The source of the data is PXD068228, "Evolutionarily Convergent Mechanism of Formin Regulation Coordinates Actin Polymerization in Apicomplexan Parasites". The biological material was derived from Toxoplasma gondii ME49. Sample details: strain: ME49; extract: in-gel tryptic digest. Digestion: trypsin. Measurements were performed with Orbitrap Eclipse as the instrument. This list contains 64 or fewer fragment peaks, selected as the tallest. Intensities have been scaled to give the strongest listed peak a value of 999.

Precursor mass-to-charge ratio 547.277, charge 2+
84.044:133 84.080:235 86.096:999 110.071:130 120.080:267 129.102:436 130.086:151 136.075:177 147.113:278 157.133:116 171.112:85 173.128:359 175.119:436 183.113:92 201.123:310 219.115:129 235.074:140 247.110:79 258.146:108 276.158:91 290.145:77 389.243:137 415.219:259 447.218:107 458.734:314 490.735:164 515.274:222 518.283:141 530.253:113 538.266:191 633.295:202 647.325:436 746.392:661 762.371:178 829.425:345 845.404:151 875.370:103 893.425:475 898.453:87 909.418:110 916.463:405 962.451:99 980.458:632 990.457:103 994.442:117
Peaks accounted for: immonium E-H2O at 84.044, immonium K-NH3 at 84.080, immonium L/I at 86.096, y1-H2O+ at 129.102, y1-NH3+ at 130.086, y1+ at 147.113, a2+ at 173.128, b2-H2O+ at 183.113, b2+ at 201.123, internal-M(ox)V-CO at 219.115, internal-SM(ox) at 235.074, internal-M(ox)V at 247.110, y2-H2O+ at 258.146, y2+ at 276.158, y3+ at 389.243, b4+ at 447.218, y8-CH4SO++ at 458.734, y8++ at 490.735, parent-CH4SO++ at 515.274, y4+ at 518.283, parent-H2O++ at 538.266, y5+ at 647.325, y6+ at 746.392, y7-CH4SO+ at 829.425, y7+ at 893.425, y8-CH4SO+ at 916.463, y8-H2O+ at 962.451, y8+ at 980.458
Sequence: LSM(ox)VEEIEK
ID confidence: very strong
PTMs: oxidation on M3; Elemental formula: C46H80N10O18S; Intensity explained: 74%; Bond coverage: 8 of 8; Source protein: Lysine--tRNA ligase (TGME49_205710, S8F2I2); Residues: 453-461; Neutral mass: 1092.539 Da; Residues the ladder does not order: none